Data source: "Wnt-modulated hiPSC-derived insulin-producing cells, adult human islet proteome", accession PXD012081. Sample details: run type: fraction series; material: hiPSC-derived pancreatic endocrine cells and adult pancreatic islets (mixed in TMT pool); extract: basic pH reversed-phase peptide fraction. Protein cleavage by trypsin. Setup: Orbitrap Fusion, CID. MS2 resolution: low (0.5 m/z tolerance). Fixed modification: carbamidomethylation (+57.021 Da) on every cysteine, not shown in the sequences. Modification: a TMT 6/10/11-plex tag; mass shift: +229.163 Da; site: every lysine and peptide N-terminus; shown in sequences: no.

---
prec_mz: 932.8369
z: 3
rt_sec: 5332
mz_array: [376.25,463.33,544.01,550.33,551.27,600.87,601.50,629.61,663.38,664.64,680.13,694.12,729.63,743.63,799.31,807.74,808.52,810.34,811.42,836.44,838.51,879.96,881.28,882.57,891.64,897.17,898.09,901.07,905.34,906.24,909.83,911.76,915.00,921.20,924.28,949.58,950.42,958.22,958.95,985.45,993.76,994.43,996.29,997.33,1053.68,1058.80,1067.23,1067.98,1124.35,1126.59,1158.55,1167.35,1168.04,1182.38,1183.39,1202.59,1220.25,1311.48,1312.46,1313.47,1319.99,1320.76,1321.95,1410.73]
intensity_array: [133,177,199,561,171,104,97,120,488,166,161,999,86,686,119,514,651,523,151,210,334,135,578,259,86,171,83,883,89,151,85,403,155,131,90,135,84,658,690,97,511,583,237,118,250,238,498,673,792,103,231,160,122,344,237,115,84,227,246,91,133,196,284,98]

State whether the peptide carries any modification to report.
No.

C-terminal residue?
K, that is, lysine.

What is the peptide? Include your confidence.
{"QKELENGEVEGEDAFLSSK": "very high"}

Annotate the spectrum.
y1 376.25, y2 463.33, y3 550.33, y4 663.38, y5 810.34, y6 881.28, y7 996.29, y9 1182.38, y10 1311.48, y11 1410.73, y18^2 1220.25, b5^2 544.01, b6^2 600.87, b8^2 694.12, b9^2 743.63, b10^2 807.74, b11^2 836.44, b12^2 901.07, b13^2 958.95, b14^2 994.43, b15^2 1067.98, b16^2 1124.35, b17^2 1167.35, b13-H2O^2 949.58, b17-H2O^2 1158.55, y3 M+1 551.27, y5 M+1 811.42, y7 M+1 997.33, y9 M+1 1183.39

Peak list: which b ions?
b5, b6, b8, b9, b10, b11, b12, b13, b14, b15, b16 and b17.

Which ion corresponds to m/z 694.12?
m/z 694.12, ion b8^2, the first 8 residues (QKELENGE), charge 2+.

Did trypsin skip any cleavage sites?
1 left uncut: after K2.